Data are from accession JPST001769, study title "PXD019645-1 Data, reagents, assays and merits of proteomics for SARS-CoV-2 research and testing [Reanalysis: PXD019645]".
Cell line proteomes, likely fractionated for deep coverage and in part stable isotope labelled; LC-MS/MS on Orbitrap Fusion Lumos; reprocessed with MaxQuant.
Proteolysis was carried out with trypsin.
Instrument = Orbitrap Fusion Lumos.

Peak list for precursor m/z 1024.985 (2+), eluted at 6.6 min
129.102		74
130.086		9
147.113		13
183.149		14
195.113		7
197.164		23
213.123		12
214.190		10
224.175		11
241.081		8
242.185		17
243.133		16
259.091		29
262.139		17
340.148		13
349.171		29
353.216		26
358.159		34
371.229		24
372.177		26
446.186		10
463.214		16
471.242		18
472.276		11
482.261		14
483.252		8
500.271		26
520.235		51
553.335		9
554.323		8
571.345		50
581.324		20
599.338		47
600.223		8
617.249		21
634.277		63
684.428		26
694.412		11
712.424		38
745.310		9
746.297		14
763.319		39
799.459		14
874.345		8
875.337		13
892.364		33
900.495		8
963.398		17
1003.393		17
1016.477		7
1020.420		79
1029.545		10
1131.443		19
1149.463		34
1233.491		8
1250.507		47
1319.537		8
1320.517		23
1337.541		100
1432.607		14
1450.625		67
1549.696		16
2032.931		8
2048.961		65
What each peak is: 129.102 y1-H2O | 130.086 y1-NH3 | 147.113 y1 | 214.190 a2 | 224.175 b2-H2O | 241.081 internal EE-H2O | 242.185 b2 | 243.133 internal LE | 259.091 internal EE | 262.139 y2 | 340.148 internal EEV-H2O | 349.171 y3 | 353.216 b3-H2O | 358.159 internal EEV | 371.229 b3 | 372.177 internal LEE | 446.186 y4-NH3 | 463.214 y4 | 471.242 internal LEEV | 472.276 a4 | 482.261 b4-H2O | 500.271 b4 | 520.235 y5 | 571.345 a5 | 581.324 b5-H2O | 599.338 b5 | 617.249 y6-NH3 | 634.277 y6 | 684.428 a6 | 694.412 b6-H2O | 712.424 b6 | 745.310 y7-H2O | 746.297 y7-NH3 | 763.319 y7 | 799.459 b7 | 874.345 y8-H2O | 875.337 y8-NH3 | 892.364 y8 | 900.495 b8 | 963.398 y9 | 1003.393 y10-NH3 | 1016.477 parent-NH3(2+) | 1020.420 y10 | 1029.545 b9 | 1131.443 y11-H2O | 1149.463 y11 | 1233.491 y12-NH3 | 1250.507 y12 | 1319.537 y13-H2O | 1320.517 y13-NH3 | 1337.541 y13 | 1432.607 y14-H2O | 1450.625 y14 | 1549.696 y15 | 2048.961 parent
ID: KLEEVLSTEGAEENGNSDK, probability 99%
Elemental formula: C83H137N23O37; Theoretical neutral mass: 2047.9546 Da; Cleavages seen: 17 of 18; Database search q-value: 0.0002; Precursor neutral mass: 2047.955 Da; Residues whose order the peaks leave open: K1-L2